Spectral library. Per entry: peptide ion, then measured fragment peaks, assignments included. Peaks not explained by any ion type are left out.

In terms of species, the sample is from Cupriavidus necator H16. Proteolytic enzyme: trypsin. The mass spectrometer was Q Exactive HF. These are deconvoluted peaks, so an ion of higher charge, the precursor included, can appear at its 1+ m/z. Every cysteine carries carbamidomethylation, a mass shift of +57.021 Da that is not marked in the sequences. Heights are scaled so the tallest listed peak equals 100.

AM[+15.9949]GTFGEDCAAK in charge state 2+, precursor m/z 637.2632
120.081 : 95 "imm(F)"
129.102 : 69 "y(1)-H2O+"
147.112 : 53 "y(1)+"
155.082 : 100 "b(2)-CH4SO+"
218.149 : 21 "y(2)+"
219.081 : 90 "b(2)+"
276.099 : 29 "b(3)+"
449.215 : 42 "y(4)+"
564.242 : 28 "y(5)+"
750.307 : 73 "y(7)+"
897.374 : 48 "y(8)+"
1055.440 : 67 "y(10)+"
Confidence: very high, 99%